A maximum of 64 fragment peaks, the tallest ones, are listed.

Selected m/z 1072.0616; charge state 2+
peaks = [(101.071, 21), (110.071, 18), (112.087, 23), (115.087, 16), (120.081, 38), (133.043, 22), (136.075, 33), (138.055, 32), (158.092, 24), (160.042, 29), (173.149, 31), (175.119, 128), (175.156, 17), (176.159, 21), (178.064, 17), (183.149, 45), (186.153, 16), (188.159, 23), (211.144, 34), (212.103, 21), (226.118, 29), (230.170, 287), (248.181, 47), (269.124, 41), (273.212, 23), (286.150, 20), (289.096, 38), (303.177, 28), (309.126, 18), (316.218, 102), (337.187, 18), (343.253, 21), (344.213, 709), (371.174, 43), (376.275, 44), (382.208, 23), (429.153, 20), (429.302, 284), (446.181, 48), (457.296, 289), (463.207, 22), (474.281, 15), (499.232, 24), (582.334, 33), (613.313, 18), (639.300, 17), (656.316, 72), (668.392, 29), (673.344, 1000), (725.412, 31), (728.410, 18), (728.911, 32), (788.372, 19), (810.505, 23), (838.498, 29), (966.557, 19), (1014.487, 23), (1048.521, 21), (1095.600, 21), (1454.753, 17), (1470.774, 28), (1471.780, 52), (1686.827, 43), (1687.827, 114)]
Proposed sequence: (tmt)-NIPNGLQEFLDPLC(cam)QR (prob. 0.99)
Chemical formula: C91[13C]4H152N25[15N]O28S
Calculated monoisotopic mass: 2142.1095 Da
Error: -0.4 ppm
Matched intensity: 82%
Backbone bonds with an ion: 12 of 15
Organism: Mus musculus
Neutral mass: 2142.109 Da
Order not shown by the fragments: P3-N4, F9-L10, P12-L13
Peak annotations: 101.071 -> immonium Q, 112.087 -> immonium R-NH3, 120.081 -> immonium F, 133.043 -> immonium C(cam), 158.092 -> y1-NH3, 175.119 -> y1, 183.149 -> int. IP-CO, 211.144 -> int. IP, 212.103 -> int. PN, 230.170 -> cleaved tag, 269.124 -> int. PNG, 286.150 -> y2-NH3, 289.096 -> int. C(cam)Q, 303.177 -> y2, 316.218 -> a1, 344.213 -> b1, 371.174 -> int. PLC(cam), 382.208 -> int. IPNG, 429.302 -> a2, 446.181 -> y3-NH3, 457.296 -> b2, 463.207 -> y3, 499.232 -> int. PLC(cam)Q, 656.316 -> y5-NH3, 668.392 -> b4, 673.344 -> y5, 725.412 -> b5, 788.372 -> y6, 810.505 -> a6, 838.498 -> b6, 966.557 -> b7, 1048.521 -> y8, 1095.600 -> b8, 1470.774 -> b11, 1686.827 -> y14

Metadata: Taxonomy: Mus musculus. The sample: material: primary lung fibroblasts; tmt channels: control, hypoosmotic, hyperosmotic, low temperature, high temperature (duplicates) mixed in one run. For digestion, trypsin was used. How were the spectra acquired? On Q Exactive, using HCD.